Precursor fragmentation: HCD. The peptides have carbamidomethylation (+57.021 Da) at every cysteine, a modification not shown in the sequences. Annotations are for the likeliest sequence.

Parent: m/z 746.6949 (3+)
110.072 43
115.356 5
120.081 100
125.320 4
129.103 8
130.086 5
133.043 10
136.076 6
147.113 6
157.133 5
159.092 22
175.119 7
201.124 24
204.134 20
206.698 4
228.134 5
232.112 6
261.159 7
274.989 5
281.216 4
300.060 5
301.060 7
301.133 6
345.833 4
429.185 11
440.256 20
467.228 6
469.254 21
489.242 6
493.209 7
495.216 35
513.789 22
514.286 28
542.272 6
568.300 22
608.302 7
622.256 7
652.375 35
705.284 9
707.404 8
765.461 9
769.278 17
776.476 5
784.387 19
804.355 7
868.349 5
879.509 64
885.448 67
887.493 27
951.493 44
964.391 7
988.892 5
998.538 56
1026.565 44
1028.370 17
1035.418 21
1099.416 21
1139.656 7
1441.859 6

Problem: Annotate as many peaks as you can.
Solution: 147.113 y1 | 204.134 y2 | 493.209 y4 | 622.256 y5 | 769.278 y6 | 868.349 y7 | 1028.370 y8 | 1099.416 y9 | 652.375 b6 | 765.461 b7 | 879.509 b8 | 440.256 b8(2+) | 1026.565 b9 | 513.789 b9(2+) | 1139.656 b10 | 129.103 y1-H2O | 130.086 y1-NH3 | 705.284 y6-CH4SO | 804.355 y7-CH4SO | 964.391 y8-CH4SO | 1035.418 y9-CH4SO | 120.081 immonium F | 133.043 immonium C(cam) | 514.286 b9(2+) iso1

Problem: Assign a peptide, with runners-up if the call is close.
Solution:
- LVRPADINFLACVM[Oxidation]ECEGK	0.99

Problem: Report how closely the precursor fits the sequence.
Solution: m/z (calc) = 746.6954; error = -0.6 ppm.

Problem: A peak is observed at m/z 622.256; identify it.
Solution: The peak at m/z 622.256 is the ion y5, which here means the last 5 residues (ECEGK), charge 1+.